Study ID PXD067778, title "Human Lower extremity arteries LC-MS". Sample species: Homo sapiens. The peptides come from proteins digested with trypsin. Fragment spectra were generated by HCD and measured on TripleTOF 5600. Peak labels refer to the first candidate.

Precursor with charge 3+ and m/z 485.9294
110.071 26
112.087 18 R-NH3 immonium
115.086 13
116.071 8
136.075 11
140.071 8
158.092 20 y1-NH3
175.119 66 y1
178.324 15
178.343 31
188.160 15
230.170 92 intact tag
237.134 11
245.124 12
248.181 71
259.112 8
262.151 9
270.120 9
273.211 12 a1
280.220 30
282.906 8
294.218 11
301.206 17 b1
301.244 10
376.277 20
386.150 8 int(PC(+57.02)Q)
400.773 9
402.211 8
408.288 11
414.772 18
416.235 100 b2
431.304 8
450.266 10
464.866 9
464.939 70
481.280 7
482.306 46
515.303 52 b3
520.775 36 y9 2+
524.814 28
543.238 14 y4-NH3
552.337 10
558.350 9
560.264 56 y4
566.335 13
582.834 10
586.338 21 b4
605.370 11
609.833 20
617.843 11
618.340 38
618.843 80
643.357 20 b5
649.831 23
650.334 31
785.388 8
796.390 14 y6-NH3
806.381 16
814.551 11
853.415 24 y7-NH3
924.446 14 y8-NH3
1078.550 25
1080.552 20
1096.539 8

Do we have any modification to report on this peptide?
Yes; a TMT 6/10/11-plex tag on the N-terminus and carbamidomethylation on C9.

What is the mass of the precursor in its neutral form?
First m/z − 1.00728, then × 3: 1454.766 Da.

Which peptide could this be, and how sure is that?
(+229.16)-ADVAGPRPC(+57.02)QR (0.99)

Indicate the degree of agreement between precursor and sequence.
theoretical_mz=485.9278; error=+3.3 ppm.

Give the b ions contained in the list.
b1, b2, b3, b4 and b5.

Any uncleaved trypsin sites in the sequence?
None.

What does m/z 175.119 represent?
m/z 175.119 is assigned as y1, that is, the last residue (R), charge 1+.